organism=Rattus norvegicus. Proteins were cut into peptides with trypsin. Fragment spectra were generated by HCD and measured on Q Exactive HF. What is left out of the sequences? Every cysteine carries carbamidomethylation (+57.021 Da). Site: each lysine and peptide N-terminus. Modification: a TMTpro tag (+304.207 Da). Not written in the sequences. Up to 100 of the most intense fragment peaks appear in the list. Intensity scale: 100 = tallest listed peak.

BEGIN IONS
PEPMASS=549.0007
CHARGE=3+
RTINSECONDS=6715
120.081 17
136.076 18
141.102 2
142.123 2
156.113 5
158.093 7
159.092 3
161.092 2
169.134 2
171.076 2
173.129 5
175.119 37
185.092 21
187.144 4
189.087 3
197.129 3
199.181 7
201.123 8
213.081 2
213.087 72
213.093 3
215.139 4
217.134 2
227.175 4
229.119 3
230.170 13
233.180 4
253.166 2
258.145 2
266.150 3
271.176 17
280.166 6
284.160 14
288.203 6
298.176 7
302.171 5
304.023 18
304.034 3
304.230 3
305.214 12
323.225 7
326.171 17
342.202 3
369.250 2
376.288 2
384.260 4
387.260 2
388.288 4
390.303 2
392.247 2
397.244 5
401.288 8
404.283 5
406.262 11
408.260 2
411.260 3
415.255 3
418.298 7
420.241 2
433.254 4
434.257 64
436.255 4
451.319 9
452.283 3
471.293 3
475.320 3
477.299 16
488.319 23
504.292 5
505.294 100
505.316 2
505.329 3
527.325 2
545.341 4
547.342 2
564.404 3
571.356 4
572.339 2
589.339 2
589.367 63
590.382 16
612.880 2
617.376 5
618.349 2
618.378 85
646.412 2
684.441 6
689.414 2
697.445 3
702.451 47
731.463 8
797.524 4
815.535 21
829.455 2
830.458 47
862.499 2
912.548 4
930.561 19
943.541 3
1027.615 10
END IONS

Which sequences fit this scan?
EALPDILTSIIR [0.99]

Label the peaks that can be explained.
505.294 is b2, 618.378 is b3, 213.087 is int. PD, 434.257 is b1, 589.367 is y5, 830.458 is b5, 702.451 is y6, 175.119 is y1, 488.319 is y4, 185.092 is int. PD-CO, 815.535 is y7, 930.561 is y8, 271.176 is y2-NH3, 326.171 is int. LPD, 590.382 is a3, 477.299 is a2, 284.160 is int. LTS-H2O, 305.214 is cleaved tag, 406.262 is a1, 1027.615 is y9, 201.123 is int. SI, 401.288 is y3, 199.181 is int. IL-CO, 158.093 is y1-NH3, 288.203 is y2, 684.441 is y6-H2O, 302.171 is int. LTS, 173.129 is int. SI-CO, 571.356 is y5-H2O, 227.175 is int. IL, 797.524 is y7-H2O, 215.139 is int. LT, 384.260 is y3-NH3, 187.144 is int. LT-CO, 912.548 is y8-H2O, 943.541 is b6, 189.087 is int. TS, 197.129 is int. LT-H2O, 229.119 is int. DI, 471.293 is y4-NH3, 342.202 is int. DIL, 415.255 is int. ILTS, 572.339 is y5-NH3, 161.092 is int. TS-CO, 171.076 is int. TS-H2O

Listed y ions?
y1, y2, y3, y4, y5, y6, y7, y8 and y9.

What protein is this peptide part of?
Lon protease homolog 2, peroxisomal (Lonp2, Q3MIB4), residues 181 to 192 (not unique: other genes encoding it, 1).

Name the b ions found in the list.
b1, b2, b3, b5 and b6.

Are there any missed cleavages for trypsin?
No, none.